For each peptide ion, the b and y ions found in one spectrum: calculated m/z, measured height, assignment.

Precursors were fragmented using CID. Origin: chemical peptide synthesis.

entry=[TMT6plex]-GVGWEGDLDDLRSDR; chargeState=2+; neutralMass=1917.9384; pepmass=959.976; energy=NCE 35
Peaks
#1 377.178 0.02 <y3>
#2 386.260 0.03 <b2>
#3 443.282 0.01 <b3>
#4 533.279 0.03 <y4>
#5 629.361 0.11 <b4>
#6 646.363 0.10 <y5>
#7 758.403 0.20 <b5>
#8 761.390 0.21 <y6>
#9 771.891 0.02 <b12(2+)>
#10 815.425 0.11 <b6>
#11 816.884 0.04 <y14(2+)>
#12 872.921 0.49 <b14(2+)>
#13 876.417 0.02 <y7>
#14 930.452 1.00 <b7>
#15 989.501 0.13 <y8>
#16 1043.536 0.03 <b8>
#17 1158.563 0.49 <b9>
#18 1161.549 0.06 <y10>
#19 1273.590 0.50 <b10>
#20 1290.592 0.02 <y11>
#21 1386.674 0.02 <b11>
#22 1542.775 0.03 <b12>
#23 1744.834 0.27 <b14>
$$$$

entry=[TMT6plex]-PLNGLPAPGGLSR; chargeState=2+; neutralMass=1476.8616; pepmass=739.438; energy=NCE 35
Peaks
#1 329.188 0.01 <y7(2+)>
#2 432.257 0.02 <y4>
#3 440.307 0.16 <b2>
#4 489.278 0.04 <y5>
#5 554.350 0.24 <b3>
#6 586.331 0.25 <y6>
#7 611.371 0.26 <b4>
#8 657.368 0.06 <y7>
#9 724.456 0.73 <b5>
#10 754.421 0.84 <y8>
#11 821.508 0.05 <b6>
#12 867.505 0.09 <y9>
#13 892.545 0.44 <b7>
#14 924.526 1.00 <y10>
#15 989.598 0.02 <b8>
#16 1038.569 0.25 <y11>
#17 1046.620 0.02 <b9>
#18 1103.641 0.05 <b10>
#19 1151.653 0.07 <y12>
#20 1216.725 0.02 <b11>
#21 1303.757 0.12 <b12>
$$$$

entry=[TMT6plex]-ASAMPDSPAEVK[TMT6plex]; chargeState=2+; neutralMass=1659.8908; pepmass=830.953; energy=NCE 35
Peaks
#1 301.207 0.07 <b1>
#2 376.276 0.20 <y1>
#3 388.239 0.16 <b2>
#4 459.276 0.51 <b3>
#5 475.344 0.21 <y2>
#6 590.317 0.73 <b4>
#7 601.818 0.02 <y9(2+)>
#8 604.387 0.08 <y3>
#9 675.424 0.05 <y4>
#10 687.370 0.02 <b5>
#11 772.477 0.25 <y5>
#12 802.397 0.98 <b6>
#13 859.509 1.00 <y6>
#14 889.429 0.16 <b7>
#15 974.536 0.05 <y7>
#16 1057.519 0.04 <b9>
#17 1071.588 0.99 <y8>
#18 1186.561 0.17 <b10>
#19 1202.629 0.15 <y9>
#20 1273.666 0.07 <y10>
#21 1285.630 0.13 <b11>
#22 1360.698 0.09 <y11>
$$$$

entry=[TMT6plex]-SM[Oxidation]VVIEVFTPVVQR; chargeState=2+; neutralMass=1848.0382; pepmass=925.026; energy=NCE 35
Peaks
#1 563.306 0.17 <b3>
#2 594.343 0.67 <y10(2+)>
#3 598.367 1.00 <y5>
#4 662.374 0.33 <b4>
#5 693.411 0.33 <y12(2+)>
#6 699.415 0.50 <y6>
#7 775.459 0.33 <b5>
#8 846.483 1.00 <y7>
#9 904.501 0.67 <b6>
#10 945.552 0.83 <y8>
#11 1003.570 0.50 <b7>
#12 1074.594 0.67 <y9>
#13 1150.638 0.33 <b8>
#14 1187.678 0.83 <y10>
#15 1251.686 0.33 <b9>
#16 1286.747 0.67 <y11>
#17 1385.815 0.33 <y12>
$$$$

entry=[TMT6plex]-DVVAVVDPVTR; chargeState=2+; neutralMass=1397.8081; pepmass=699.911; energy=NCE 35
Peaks
#1 345.197 0.07 <b1>
#2 428.748 0.02 <y8(2+)>
#3 444.266 0.08 <b2>
#4 472.288 1.00 <y4>
#5 527.816 0.02 <y10(2+)>
#6 543.334 0.11 <b3>
#7 587.315 0.02 <y5>
#8 614.371 0.12 <b4>
#9 713.440 0.11 <b5>
#10 785.452 0.02 <y7>
#11 812.508 0.07 <b6>
#12 856.489 0.06 <y8>
#13 927.535 0.89 <b7>
#14 955.557 0.06 <y9>
#15 1054.625 0.04 <y10>
#16 1224.704 0.01 <b10>
$$$$

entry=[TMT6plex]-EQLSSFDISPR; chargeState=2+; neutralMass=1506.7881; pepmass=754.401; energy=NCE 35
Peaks
#1 272.172 0.03 <y2>
#2 359.204 0.10 <y3>
#3 454.727 0.06 <y8(2+)>
#4 472.288 0.80 <y4>
#5 487.271 0.11 <b2>
#6 587.315 0.02 <y5>
#7 600.355 0.10 <b3>
#8 687.387 0.07 <b4>
#9 734.383 0.28 <y6>
#10 774.419 0.18 <b5>
#11 821.415 0.03 <y7>
#12 908.447 0.11 <y8>
#13 921.488 0.04 <b6>
#14 1021.531 0.07 <y9>
#15 1036.515 1.00 <b7>
#16 1149.590 0.14 <y10>
#17 1236.631 0.08 <b9>
#18 1333.684 0.10 <b10>
$$$$

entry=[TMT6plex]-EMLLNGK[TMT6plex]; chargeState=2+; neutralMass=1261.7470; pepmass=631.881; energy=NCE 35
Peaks
#1 359.213 0.52 <b1>
#2 376.276 0.22 <y1>
#3 387.258 0.01 <y5(2+)>
#4 433.297 0.52 <y2>
#5 490.253 0.61 <b2>
#6 547.340 0.84 <y3>
#7 603.337 1.00 <b3>
#8 660.424 0.76 <y4>
#9 716.421 0.65 <b4>
#10 773.508 0.56 <y5>
#11 830.464 0.34 <b5>
#12 887.486 0.17 <b6>
#13 904.549 0.72 <y6>
$$$$

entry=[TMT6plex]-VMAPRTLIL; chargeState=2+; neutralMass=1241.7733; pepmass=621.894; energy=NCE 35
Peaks
#1 245.186 0.04 <y2>
#2 329.239 0.28 <b1>
#3 358.270 0.01 <y3>
#4 392.739 0.23 <b5(2+)>
#5 443.263 0.16 <b6(2+)>
#6 457.778 0.02 <y8(2+)>
#7 459.318 0.02 <y4>
#8 460.279 0.21 <b2>
#9 499.805 0.52 <b7(2+)>
#10 531.316 0.41 <b3>
#11 556.347 1.00 <b8(2+)>
#12 615.419 0.02 <y5>
#13 628.369 0.01 <b4>
#14 712.472 0.23 <y6>
#15 783.509 0.23 <y7>
#16 784.470 0.11 <b5>
#17 885.518 0.01 <b6>
#18 914.549 0.74 <y8>
#19 998.602 0.06 <b7>
#20 1111.686 0.02 <b8>
$$$$

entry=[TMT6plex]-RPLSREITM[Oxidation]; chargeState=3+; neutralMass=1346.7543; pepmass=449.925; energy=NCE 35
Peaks
#1 333.168 0.33 <y5(2+)>
#2 342.224 0.33 <b4(2+)>
#3 380.185 1.00 <y3>
#4 386.271 0.33 <b1>
#5 484.796 0.33 <b6(2+)>
#6 591.861 0.33 <b8(2+)>
$$$$

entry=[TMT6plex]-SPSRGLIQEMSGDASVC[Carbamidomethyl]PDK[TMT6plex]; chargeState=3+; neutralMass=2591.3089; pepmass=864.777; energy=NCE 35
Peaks
#1 317.202 0.02 <b1>
#2 374.697 0.02 <y4(2+)>
#3 376.276 0.29 <y1>
#4 414.255 0.01 <b2>
#5 470.793 0.01 <b7(2+)>
#6 491.303 0.03 <y2>
#7 501.287 0.01 <b3>
#8 534.822 0.04 <b8(2+)>
#9 588.355 0.29 <y3>
#10 589.290 0.09 <y9(2+)>
#11 599.343 0.13 <b9(2+)>
#12 657.388 0.05 <b4>
#13 664.863 0.09 <b10(2+)>
#14 698.326 0.02 <y11(2+)>
#15 708.379 0.08 <b11(2+)>
#16 714.410 0.02 <b5>
#17 736.890 0.04 <b12(2+)>
#18 748.386 0.27 <y4>
#19 762.847 0.02 <y12(2+)>
#20 794.404 1.00 <b13(2+)>
#21 826.877 0.04 <y13(2+)>
#22 827.494 0.03 <b6>
#23 829.922 0.14 <b14(2+)>
#24 847.455 0.23 <y5>
#25 873.438 0.15 <b15(2+)>
#26 883.419 0.01 <y14(2+)>
#27 922.972 0.08 <b16(2+)>
#28 934.487 0.12 <y6>
#29 939.961 0.01 <y15(2+)>
#30 940.578 0.04 <b7>
#31 968.471 0.01 <y16(2+)>
#32 1002.988 0.26 <b17(2+)>
#33 1005.524 0.21 <y7>
#34 1046.522 0.02 <y17(2+)>
#35 1051.514 0.03 <b18(2+)>
#36 1068.636 0.02 <b8>
#37 1090.038 0.02 <y18(2+)>
#38 1109.027 0.30 <b19(2+)>
#39 1120.551 0.02 <y8>
#40 1138.564 0.09 <y19(2+)>
#41 1177.572 0.03 <y9>
#42 1197.679 0.03 <b9>
#43 1264.604 0.03 <y10>
#44 1328.719 0.01 <b10>
#45 1395.645 0.02 <y11>
#46 1587.800 0.02 <b13>
#47 1844.937 0.01 <b16>
$$$$

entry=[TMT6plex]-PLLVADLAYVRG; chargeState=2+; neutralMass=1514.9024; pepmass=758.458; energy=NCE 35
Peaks
#1 331.209 0.01 <y3>
#2 440.307 0.19 <b2>
#3 494.272 0.03 <y4>
#4 553.391 0.31 <b3>
#5 565.309 0.04 <y5>
#6 652.460 0.21 <b4>
#7 678.393 1.00 <y6>
#8 720.942 0.27 <b11(2+)>
#9 723.497 0.10 <b5>
#10 793.420 0.08 <y7>
#11 838.524 0.88 <b6>
#12 864.457 0.20 <y8>
#13 951.608 0.07 <b7>
#14 963.526 0.27 <y9>
#15 1022.645 0.14 <b8>
#16 1076.610 0.16 <y10>
#17 1185.708 0.05 <b9>
#18 1189.694 0.04 <y11>
#19 1284.776 0.02 <b10>
$$$$